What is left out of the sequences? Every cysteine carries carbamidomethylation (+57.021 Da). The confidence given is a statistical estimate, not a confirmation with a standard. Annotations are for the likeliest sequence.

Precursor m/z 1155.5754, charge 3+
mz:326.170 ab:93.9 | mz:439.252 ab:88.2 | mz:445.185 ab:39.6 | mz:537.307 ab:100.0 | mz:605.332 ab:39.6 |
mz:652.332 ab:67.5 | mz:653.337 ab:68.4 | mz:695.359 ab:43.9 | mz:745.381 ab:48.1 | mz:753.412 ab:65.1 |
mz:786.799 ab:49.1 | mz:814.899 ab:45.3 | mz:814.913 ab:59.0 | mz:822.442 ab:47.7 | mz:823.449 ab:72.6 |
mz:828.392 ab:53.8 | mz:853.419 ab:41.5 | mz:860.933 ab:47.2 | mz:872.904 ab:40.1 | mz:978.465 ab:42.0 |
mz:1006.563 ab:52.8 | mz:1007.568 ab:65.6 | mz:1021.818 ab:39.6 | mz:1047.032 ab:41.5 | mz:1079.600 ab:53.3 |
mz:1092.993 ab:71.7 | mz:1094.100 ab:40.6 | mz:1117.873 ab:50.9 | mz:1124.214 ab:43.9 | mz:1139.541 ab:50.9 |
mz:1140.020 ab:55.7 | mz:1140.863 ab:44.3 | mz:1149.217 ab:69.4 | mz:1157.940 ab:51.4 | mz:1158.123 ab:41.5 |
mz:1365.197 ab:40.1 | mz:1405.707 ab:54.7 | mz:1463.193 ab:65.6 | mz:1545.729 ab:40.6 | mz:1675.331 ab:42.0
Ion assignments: 1149.217 prec-H2O³⁺
Top hit: LEAMKQTFN(deam)LEEYSLSQATLEQVFLELCK selected as M+1 - very low, 10%; or LEAMKQTFNLEEYSLSQATLEQ(deam)VFLELCK selected as M+1 - very low, 10%; or LEAMKQTFNLEEYSLSQATLEQVFLELCK selected as M+2 - very low, 10%; or LEAMKQTFNLEEYSLSQ(deam)ATLEQVFLELCK selected as M+1 - very low, 5%

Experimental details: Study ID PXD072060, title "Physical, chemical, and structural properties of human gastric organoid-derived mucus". Species in the dataset: Homo sapiens and Sus scrofa domesticus. Conditions of this sample: material: bioengineered gastric mucus (organoid air-liquid interface monolayer); strain: gastric organoid. The digest was prepared with trypsin. Instrument | Bruker Daltonics timsTOF series.